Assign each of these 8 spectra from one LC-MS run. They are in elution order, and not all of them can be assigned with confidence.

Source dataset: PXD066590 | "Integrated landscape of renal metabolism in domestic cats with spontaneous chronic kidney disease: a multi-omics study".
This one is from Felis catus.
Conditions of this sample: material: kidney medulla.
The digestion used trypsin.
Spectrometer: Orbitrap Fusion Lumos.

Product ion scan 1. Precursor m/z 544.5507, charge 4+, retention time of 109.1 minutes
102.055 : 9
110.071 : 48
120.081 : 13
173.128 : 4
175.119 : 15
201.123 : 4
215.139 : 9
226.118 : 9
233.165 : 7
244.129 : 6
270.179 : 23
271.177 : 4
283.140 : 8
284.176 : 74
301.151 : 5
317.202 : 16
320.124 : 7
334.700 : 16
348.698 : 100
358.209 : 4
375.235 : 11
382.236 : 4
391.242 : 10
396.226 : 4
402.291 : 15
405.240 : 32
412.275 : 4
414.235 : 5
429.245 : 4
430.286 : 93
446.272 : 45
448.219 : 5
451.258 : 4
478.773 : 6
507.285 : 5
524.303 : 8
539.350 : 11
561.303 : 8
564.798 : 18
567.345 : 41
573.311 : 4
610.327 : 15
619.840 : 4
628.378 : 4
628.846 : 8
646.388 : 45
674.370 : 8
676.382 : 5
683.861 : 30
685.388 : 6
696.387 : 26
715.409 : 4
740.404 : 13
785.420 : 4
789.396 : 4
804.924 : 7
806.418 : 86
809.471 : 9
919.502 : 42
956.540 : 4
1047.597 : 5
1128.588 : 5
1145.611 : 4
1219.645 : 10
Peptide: SLHELFGDK[TMT6plex]LC[Carbamidomethyl]TVASLR (99%)
Identified fragments:
102.055 : 9 "imm E"
110.071 : 48 "imm H"
120.081 : 13 "imm F"
173.128 : 4 "a(2)"
175.119 : 15 "y(1)"
201.123 : 4 "b(2)"
215.139 : 9 "unknown"
226.118 : 9 "unknown"
233.165 : 7 "unknown"
244.129 : 6 "unknown"
270.179 : 23 "unknown"
271.177 : 4 "y(2)-17"
283.140 : 8 "unknown"
284.176 : 74 "unknown"
301.151 : 5 "unknown"
317.202 : 16 "unknown"
320.124 : 7 "int FGD"
334.700 : 16 "unknown"
348.698 : 100 "unknown"
358.209 : 4 "y(3)-17"
375.235 : 11 "y(3)"
382.236 : 4 "unknown"
391.242 : 10 "unknown"
396.226 : 4 "unknown"
402.291 : 15 "unknown"
405.240 : 32 "unknown"
412.275 : 4 "unknown"
414.235 : 5 "unknown"
429.245 : 4 "y(4)-17"
430.286 : 93 "unknown"
446.272 : 45 "y(4)"
448.219 : 5 "unknown"
451.258 : 4 "unknown"
478.773 : 6 "unknown"
507.285 : 5 "unknown"
524.303 : 8 "unknown"
539.350 : 11 "unknown"
561.303 : 8 "unknown"
564.798 : 18 "unknown"
567.345 : 41 "unknown"
573.311 : 4 "unknown"
610.327 : 15 "unknown"
619.840 : 4 "b(9)-18^2"
628.378 : 4 "y(6)-18"
628.846 : 8 "b(9)^2"
646.388 : 45 "y(6)"
674.370 : 8 "unknown"
676.382 : 5 "b(10)-18^2"
683.861 : 30 "unknown"
685.388 : 6 "b(10)^2"
696.387 : 26 "unknown"
715.409 : 4 "unknown"
740.404 : 13 "unknown"
785.420 : 4 "unknown"
789.396 : 4 "y(7)-17"
804.924 : 7 "unknown"
806.418 : 86 "y(7)"
809.471 : 9 "unknown"
919.502 : 42 "y(8)"
956.540 : 4 "unknown"
1047.597 : 5 "unknown"
1128.588 : 5 "unknown"
1145.611 : 4 "unknown"
1219.645 : 10 "unknown"

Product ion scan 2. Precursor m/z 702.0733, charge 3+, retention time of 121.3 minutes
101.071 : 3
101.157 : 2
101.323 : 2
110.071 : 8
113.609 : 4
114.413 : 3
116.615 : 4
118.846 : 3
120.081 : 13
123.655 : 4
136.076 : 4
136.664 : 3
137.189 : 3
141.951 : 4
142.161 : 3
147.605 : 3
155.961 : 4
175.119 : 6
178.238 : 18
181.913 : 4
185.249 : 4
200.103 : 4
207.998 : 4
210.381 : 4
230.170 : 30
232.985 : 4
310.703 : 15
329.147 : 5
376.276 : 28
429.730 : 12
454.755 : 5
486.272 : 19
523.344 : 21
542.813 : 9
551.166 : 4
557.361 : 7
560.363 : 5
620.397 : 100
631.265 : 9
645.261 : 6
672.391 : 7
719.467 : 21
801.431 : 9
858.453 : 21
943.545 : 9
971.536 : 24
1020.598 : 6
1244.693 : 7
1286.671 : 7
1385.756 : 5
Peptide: K[TMT6plex]AQDEGLLSDVVPFK[TMT6plex] (95%)
Identified fragments:
101.071 : 3 "imm Q"
101.157 : 2 "unknown"
101.323 : 2 "unknown"
110.071 : 8 "unknown"
113.609 : 4 "unknown"
114.413 : 3 "unknown"
116.615 : 4 "unknown"
118.846 : 3 "unknown"
120.081 : 13 "imm F"
123.655 : 4 "unknown"
136.076 : 4 "unknown"
136.664 : 3 "unknown"
137.189 : 3 "unknown"
141.951 : 4 "unknown"
142.161 : 3 "unknown"
147.605 : 3 "unknown"
155.961 : 4 "unknown"
175.119 : 6 "unknown"
178.238 : 18 "unknown"
181.913 : 4 "unknown"
185.249 : 4 "unknown"
200.103 : 4 "int AQ"
207.998 : 4 "unknown"
210.381 : 4 "unknown"
230.170 : 30 "tag ion"
232.985 : 4 "unknown"
310.703 : 15 "y(3)^2"
329.147 : 5 "unknown"
376.276 : 28 "y(1)"
429.730 : 12 "b(6)^2"
454.755 : 5 "unknown"
486.272 : 19 "b(7)^2"
523.344 : 21 "y(2)"
542.813 : 9 "b(8)^2"
551.166 : 4 "unknown"
557.361 : 7 "b(3)"
560.363 : 5 "unknown"
620.397 : 100 "y(3)"
631.265 : 9 "unknown"
645.261 : 6 "unknown"
672.391 : 7 "b(4)"
719.467 : 21 "y(4)"
801.431 : 9 "b(5)"
858.453 : 21 "b(6)"
943.545 : 9 "a(7)"
971.536 : 24 "b(7)"
1020.598 : 6 "y(7)"
1244.693 : 7 "unknown"
1286.671 : 7 "b(10)"
1385.756 : 5 "b(11)"

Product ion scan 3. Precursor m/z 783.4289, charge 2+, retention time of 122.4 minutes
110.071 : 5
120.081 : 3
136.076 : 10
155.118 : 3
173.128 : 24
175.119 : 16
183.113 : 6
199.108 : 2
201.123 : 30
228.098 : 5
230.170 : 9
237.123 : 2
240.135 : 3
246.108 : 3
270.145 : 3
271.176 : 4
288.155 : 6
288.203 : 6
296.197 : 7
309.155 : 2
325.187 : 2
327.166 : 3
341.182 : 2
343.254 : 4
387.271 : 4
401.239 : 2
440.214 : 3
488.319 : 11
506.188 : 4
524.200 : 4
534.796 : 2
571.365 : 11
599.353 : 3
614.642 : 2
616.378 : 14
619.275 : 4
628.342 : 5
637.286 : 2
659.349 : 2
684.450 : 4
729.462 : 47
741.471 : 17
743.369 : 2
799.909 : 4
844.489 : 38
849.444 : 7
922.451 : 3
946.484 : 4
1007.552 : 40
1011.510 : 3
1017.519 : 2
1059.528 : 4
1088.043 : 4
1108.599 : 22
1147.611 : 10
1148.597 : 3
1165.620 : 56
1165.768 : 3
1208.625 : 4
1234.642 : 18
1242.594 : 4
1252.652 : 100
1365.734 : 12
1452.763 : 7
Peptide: LSISGTYDLQTVLR (99%)
Identified fragments:
110.071 : 5 "unknown"
120.081 : 3 "unknown"
136.076 : 10 "imm Y"
155.118 : 3 "unknown"
173.128 : 24 "a(2)"
175.119 : 16 "y(1)"
183.113 : 6 "b(2)-18"
199.108 : 2 "unknown"
201.123 : 30 "b(2)"
228.098 : 5 "int SGT-18"
230.170 : 9 "unknown"
237.123 : 2 "unknown"
240.135 : 3 "unknown"
246.108 : 3 "int SGT"
270.145 : 3 "int SIS-18"
271.176 : 4 "y(2)-17"
288.155 : 6 "int SIS"
288.203 : 6 "y(2)"
296.197 : 7 "b(3)-18"
309.155 : 2 "unknown"
325.187 : 2 "unknown"
327.166 : 3 "unknown"
341.182 : 2 "unknown"
343.254 : 4 "unknown"
387.271 : 4 "y(3)"
401.239 : 2 "b(4)"
440.214 : 3 "unknown"
488.319 : 11 "y(4)"
506.188 : 4 "unknown"
524.200 : 4 "unknown"
534.796 : 2 "unknown"
571.365 : 11 "unknown"
599.353 : 3 "y(5)-17"
614.642 : 2 "unknown"
616.378 : 14 "y(5)"
619.275 : 4 "unknown"
628.342 : 5 "unknown"
637.286 : 2 "unknown"
659.349 : 2 "unknown"
684.450 : 4 "unknown"
729.462 : 47 "y(6)"
741.471 : 17 "unknown"
743.369 : 2 "unknown"
799.909 : 4 "unknown"
844.489 : 38 "y(7)"
849.444 : 7 "unknown"
922.451 : 3 "unknown"
946.484 : 4 "unknown"
1007.552 : 40 "y(8)"
1011.510 : 3 "unknown"
1017.519 : 2 "unknown"
1059.528 : 4 "unknown"
1088.043 : 4 "unknown"
1108.599 : 22 "y(9)"
1147.611 : 10 "y(10)-18"
1148.597 : 3 "y(10)-17"
1165.620 : 56 "y(10)"
1165.768 : 3 "unknown"
1208.625 : 4 "unknown"
1234.642 : 18 "y(11)-18"
1242.594 : 4 "unknown"
1252.652 : 100 "y(11)"
1365.734 : 12 "y(12)"
1452.763 : 7 "y(13)"

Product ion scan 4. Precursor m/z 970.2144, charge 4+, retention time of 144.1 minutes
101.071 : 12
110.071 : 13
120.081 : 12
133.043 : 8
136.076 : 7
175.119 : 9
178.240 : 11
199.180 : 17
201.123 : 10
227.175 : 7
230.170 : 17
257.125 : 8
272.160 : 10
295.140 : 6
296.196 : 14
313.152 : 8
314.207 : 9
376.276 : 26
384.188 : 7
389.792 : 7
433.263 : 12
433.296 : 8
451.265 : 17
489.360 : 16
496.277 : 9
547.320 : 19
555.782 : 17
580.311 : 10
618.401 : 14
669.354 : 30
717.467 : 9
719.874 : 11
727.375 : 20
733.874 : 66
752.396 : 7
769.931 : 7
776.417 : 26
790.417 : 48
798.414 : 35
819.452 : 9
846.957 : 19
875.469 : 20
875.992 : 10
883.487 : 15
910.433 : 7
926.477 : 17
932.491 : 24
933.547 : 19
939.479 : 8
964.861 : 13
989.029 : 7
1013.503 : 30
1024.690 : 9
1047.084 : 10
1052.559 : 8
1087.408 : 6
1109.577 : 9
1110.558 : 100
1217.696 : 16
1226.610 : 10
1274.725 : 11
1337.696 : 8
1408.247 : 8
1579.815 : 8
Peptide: LLSLAEQQLVDC[Carbamidomethyl]AQNFNNHGC[Carbamidomethyl]QGGLPSQAFEYIR (90%)
Identified fragments:
101.071 : 12 "imm Q"
110.071 : 13 "imm H"
120.081 : 12 "imm F"
133.043 : 8 "imm C(cam)"
136.076 : 7 "imm Y"
175.119 : 9 "y(1)"
178.240 : 11 "unknown"
199.180 : 17 "a(2)"
201.123 : 10 "unknown"
227.175 : 7 "b(2)"
230.170 : 17 "unknown"
257.125 : 8 "unknown"
272.160 : 10 "int SLA"
295.140 : 6 "int PSQ-18"
296.196 : 14 "b(3)-18"
313.152 : 8 "int PSQ"
314.207 : 9 "b(3)"
376.276 : 26 "unknown"
384.188 : 7 "int PSQA"
389.792 : 7 "unknown"
433.263 : 12 "unknown"
433.296 : 8 "unknown"
451.265 : 17 "y(3)"
489.360 : 16 "unknown"
496.277 : 9 "unknown"
547.320 : 19 "unknown"
555.782 : 17 "y(9)^2"
580.311 : 10 "y(4)"
618.401 : 14 "unknown"
669.354 : 30 "y(12)^2"
717.467 : 9 "unknown"
719.874 : 11 "unknown"
727.375 : 20 "y(5)"
733.874 : 66 "unknown"
752.396 : 7 "unknown"
769.931 : 7 "unknown"
776.417 : 26 "unknown"
790.417 : 48 "unknown"
798.414 : 35 "y(6)"
819.452 : 9 "unknown"
846.957 : 19 "unknown"
875.469 : 20 "unknown"
875.992 : 10 "unknown"
883.487 : 15 "b(8)"
910.433 : 7 "y(16)^2"
926.477 : 17 "y(7)"
932.491 : 24 "unknown"
933.547 : 19 "unknown"
939.479 : 8 "unknown"
964.861 : 13 "unknown"
989.029 : 7 "unknown"
1013.503 : 30 "y(8)"
1024.690 : 9 "unknown"
1047.084 : 10 "unknown"
1052.559 : 8 "unknown"
1087.408 : 6 "unknown"
1109.577 : 9 "unknown"
1110.558 : 100 "y(9)"
1217.696 : 16 "unknown"
1226.610 : 10 "unknown"
1274.725 : 11 "unknown"
1337.696 : 8 "y(12)"
1408.247 : 8 "unknown"
1579.815 : 8 "unknown"

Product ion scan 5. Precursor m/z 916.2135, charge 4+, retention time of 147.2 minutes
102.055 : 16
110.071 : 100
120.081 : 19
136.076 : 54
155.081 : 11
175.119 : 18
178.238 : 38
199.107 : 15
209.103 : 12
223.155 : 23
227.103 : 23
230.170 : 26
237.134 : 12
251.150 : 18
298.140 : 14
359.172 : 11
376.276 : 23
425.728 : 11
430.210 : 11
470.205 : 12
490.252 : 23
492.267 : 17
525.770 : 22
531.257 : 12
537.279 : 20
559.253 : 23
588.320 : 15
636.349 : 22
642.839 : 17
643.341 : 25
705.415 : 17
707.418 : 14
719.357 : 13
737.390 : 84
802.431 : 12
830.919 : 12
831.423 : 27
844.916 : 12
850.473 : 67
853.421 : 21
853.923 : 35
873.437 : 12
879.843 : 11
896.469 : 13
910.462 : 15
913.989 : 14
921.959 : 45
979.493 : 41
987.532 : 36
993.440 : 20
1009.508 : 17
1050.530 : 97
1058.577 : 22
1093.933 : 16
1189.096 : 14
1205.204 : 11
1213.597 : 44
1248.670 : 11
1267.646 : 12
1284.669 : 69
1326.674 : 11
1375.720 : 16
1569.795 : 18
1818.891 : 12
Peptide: [TMT6plex]-FDTGSLEAYLNQHLPGFGAEPEAHLTVAQYR with an M+1 precursor (99%)
Identified fragments:
102.055 : 16 "imm E"
110.071 : 100 "imm H"
120.081 : 19 "imm F"
136.076 : 54 "imm Y"
155.081 : 11 "int PG"
175.119 : 18 "y(1)"
178.238 : 38 "unknown"
199.107 : 15 "int EP-28"
209.103 : 12 "int AH"
223.155 : 23 "int HL-28"
227.103 : 23 "int EP"
230.170 : 26 "tag ion"
237.134 : 12 "unknown"
251.150 : 18 "int HL"
298.140 : 14 "int AEP"
359.172 : 11 "int PGFG"
376.276 : 23 "unknown"
425.728 : 11 "unknown"
430.210 : 11 "int PGFGA"
470.205 : 12 "unknown"
490.252 : 23 "unknown"
492.267 : 17 "b(2)"
525.770 : 22 "unknown"
531.257 : 12 "unknown"
537.279 : 20 "y(4)"
559.253 : 23 "int PGFGAE"
588.320 : 15 "unknown"
636.349 : 22 "y(5)"
642.839 : 17 "y(11)^2"
643.341 : 25 "y(11)^2 isotope"
705.415 : 17 "unknown"
707.418 : 14 "unknown"
719.357 : 13 "b(5)-18"
737.390 : 84 "y(6)"
802.431 : 12 "unknown"
830.919 : 12 "unknown"
831.423 : 27 "unknown"
844.916 : 12 "y(15)^2"
850.473 : 67 "y(7)"
853.421 : 21 "b(13)^2"
853.923 : 35 "b(13)^2 isotope"
873.437 : 12 "y(16)^2"
879.843 : 11 "unknown"
896.469 : 13 "unknown"
910.462 : 15 "unknown"
913.989 : 14 "unknown"
921.959 : 45 "y(17)^2"
979.493 : 41 "b(7)"
987.532 : 36 "y(8)"
993.440 : 20 "unknown"
1009.508 : 17 "unknown"
1050.530 : 97 "b(8)"
1058.577 : 22 "y(9)"
1093.933 : 16 "unknown"
1189.096 : 14 "b(20)^2"
1205.204 : 11 "unknown"
1213.597 : 44 "b(9)"
1248.670 : 11 "unknown"
1267.646 : 12 "y(11)-17"
1284.669 : 69 "y(11)"
1326.674 : 11 "b(10)"
1375.720 : 16 "unknown"
1569.795 : 18 "unknown"
1818.891 : 12 "b(14)"

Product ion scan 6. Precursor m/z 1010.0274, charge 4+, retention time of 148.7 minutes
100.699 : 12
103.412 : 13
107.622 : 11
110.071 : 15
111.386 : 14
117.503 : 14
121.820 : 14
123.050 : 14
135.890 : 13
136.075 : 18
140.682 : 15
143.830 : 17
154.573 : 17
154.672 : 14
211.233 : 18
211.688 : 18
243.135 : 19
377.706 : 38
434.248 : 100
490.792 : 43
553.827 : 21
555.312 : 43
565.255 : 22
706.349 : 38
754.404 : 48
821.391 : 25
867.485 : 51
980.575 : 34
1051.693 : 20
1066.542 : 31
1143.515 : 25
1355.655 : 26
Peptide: [TMT6plex]-NGPQQLLEAALTQPVDPAC[Carbamidomethyl]HVLVIVGQHDSPEFAR with an M+1 precursor (60%); another sequence or form (40%)
Identified fragments:
100.699 : 12 "unknown"
103.412 : 13 "unknown"
107.622 : 11 "unknown"
110.071 : 15 "imm H"
111.386 : 14 "unknown"
117.503 : 14 "unknown"
121.820 : 14 "unknown"
123.050 : 14 "unknown"
135.890 : 13 "unknown"
136.075 : 18 "unknown"
140.682 : 15 "unknown"
143.830 : 17 "unknown"
154.573 : 17 "unknown"
154.672 : 14 "unknown"
211.233 : 18 "unknown"
211.688 : 18 "unknown"
243.135 : 19 "unknown"
377.706 : 38 "unknown"
434.248 : 100 "unknown"
490.792 : 43 "unknown"
553.827 : 21 "unknown"
555.312 : 43 "unknown"
565.255 : 22 "int PAC[Carbamidomethyl]HV"
706.349 : 38 "y(6)"
754.404 : 48 "b(5)"
821.391 : 25 "y(7)"
867.485 : 51 "b(6)"
980.575 : 34 "b(7)"
1051.693 : 20 "unknown"
1066.542 : 31 "y(19)^2"
1143.515 : 25 "y(10)"
1355.655 : 26 "y(12)"

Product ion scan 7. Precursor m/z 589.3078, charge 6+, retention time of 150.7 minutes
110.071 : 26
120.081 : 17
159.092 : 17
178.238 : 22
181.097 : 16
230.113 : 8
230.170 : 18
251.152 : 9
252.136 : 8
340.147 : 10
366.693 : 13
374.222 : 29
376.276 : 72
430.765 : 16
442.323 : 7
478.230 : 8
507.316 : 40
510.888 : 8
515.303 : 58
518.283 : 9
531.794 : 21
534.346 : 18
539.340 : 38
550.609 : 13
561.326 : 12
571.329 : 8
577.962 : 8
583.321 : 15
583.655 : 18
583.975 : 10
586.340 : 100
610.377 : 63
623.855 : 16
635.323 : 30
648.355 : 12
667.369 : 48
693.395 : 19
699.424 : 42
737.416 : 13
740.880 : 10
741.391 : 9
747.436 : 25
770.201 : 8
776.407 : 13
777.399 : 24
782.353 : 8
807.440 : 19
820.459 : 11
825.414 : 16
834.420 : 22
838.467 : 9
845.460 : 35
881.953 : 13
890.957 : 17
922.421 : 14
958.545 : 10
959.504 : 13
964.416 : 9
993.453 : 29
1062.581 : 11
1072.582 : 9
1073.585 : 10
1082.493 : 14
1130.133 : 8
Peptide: [TMT6plex]-VADALTQAVAHMDDLPTAM[Oxidation]SALSDLHAYK[TMT6plex] with an M+1 precursor (98%)
Identified fragments:
110.071 : 26 "imm H"
120.081 : 17 "unknown"
159.092 : 17 "unknown"
178.238 : 22 "unknown"
181.097 : 16 "unknown"
230.113 : 8 "int TQ"
230.170 : 18 "tag ion"
251.152 : 9 "int LH"
252.136 : 8 "unknown"
340.147 : 10 "int AHM"
366.693 : 13 "unknown"
374.222 : 29 "y(4)^2"
376.276 : 72 "y(1)"
430.765 : 16 "y(5)^2"
442.323 : 7 "unknown"
478.230 : 8 "unknown"
507.316 : 40 "unknown"
510.888 : 8 "unknown"
515.303 : 58 "b(3)"
518.283 : 9 "unknown"
531.794 : 21 "y(7)^2"
534.346 : 18 "unknown"
539.340 : 38 "y(2)"
550.609 : 13 "unknown"
561.326 : 12 "unknown"
571.329 : 8 "unknown"
577.962 : 8 "unknown"
583.321 : 15 "unknown"
583.655 : 18 "unknown"
583.975 : 10 "y(14)^3"
586.340 : 100 "b(4)"
610.377 : 63 "y(3)"
623.855 : 16 "y(9)^2"
635.323 : 30 "unknown"
648.355 : 12 "unknown"
667.369 : 48 "y(10)^2"
693.395 : 19 "unknown"
699.424 : 42 "b(5)"
737.416 : 13 "unknown"
740.880 : 10 "unknown"
741.391 : 9 "unknown"
747.436 : 25 "y(4)"
770.201 : 8 "unknown"
776.407 : 13 "y(12)^2"
777.399 : 24 "unknown"
782.353 : 8 "unknown"
807.440 : 19 "unknown"
820.459 : 11 "unknown"
825.414 : 16 "b(14)-18^2"
834.420 : 22 "b(14)^2"
838.467 : 9 "unknown"
845.460 : 35 "unknown"
881.953 : 13 "b(15)-18^2"
890.957 : 17 "b(15)^2"
922.421 : 14 "unknown"
958.545 : 10 "unknown"
959.504 : 13 "unknown"
964.416 : 9 "unknown"
993.453 : 29 "unknown"
1062.581 : 11 "y(7)"
1072.582 : 9 "unknown"
1073.585 : 10 "unknown"
1082.493 : 14 "unknown"
1130.133 : 8 "unknown"

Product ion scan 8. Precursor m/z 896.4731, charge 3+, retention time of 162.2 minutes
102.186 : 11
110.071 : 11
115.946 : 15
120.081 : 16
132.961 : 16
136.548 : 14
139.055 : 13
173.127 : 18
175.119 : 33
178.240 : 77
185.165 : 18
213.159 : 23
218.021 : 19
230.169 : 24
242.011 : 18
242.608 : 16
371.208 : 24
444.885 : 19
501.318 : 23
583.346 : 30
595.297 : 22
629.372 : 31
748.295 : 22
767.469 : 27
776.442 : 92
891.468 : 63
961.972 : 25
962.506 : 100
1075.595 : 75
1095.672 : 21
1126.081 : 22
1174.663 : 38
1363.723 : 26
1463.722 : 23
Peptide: VLELAGLAPGPFC[Carbamidomethyl]GMVLADFGAQVVR (90%)
Identified fragments:
102.186 : 11 "unknown"
110.071 : 11 "unknown"
115.946 : 15 "unknown"
120.081 : 16 "imm F"
132.961 : 16 "unknown"
136.548 : 14 "unknown"
139.055 : 13 "unknown"
173.127 : 18 "unknown"
175.119 : 33 "y(1)"
178.240 : 77 "unknown"
185.165 : 18 "a(2)"
213.159 : 23 "b(2)"
218.021 : 19 "unknown"
230.169 : 24 "unknown"
242.011 : 18 "unknown"
242.608 : 16 "unknown"
371.208 : 24 "unknown"
444.885 : 19 "unknown"
501.318 : 23 "y(4)"
583.346 : 30 "b(6)"
595.297 : 22 "unknown"
629.372 : 31 "y(6)"
748.295 : 22 "unknown"
767.469 : 27 "b(8)"
776.442 : 92 "y(7)"
891.468 : 63 "y(8)"
961.972 : 25 "unknown"
962.506 : 100 "y(9)"
1075.595 : 75 "y(10)"
1095.672 : 21 "unknown"
1126.081 : 22 "unknown"
1174.663 : 38 "y(11)"
1363.723 : 26 "unknown"
1463.722 : 23 "unknown"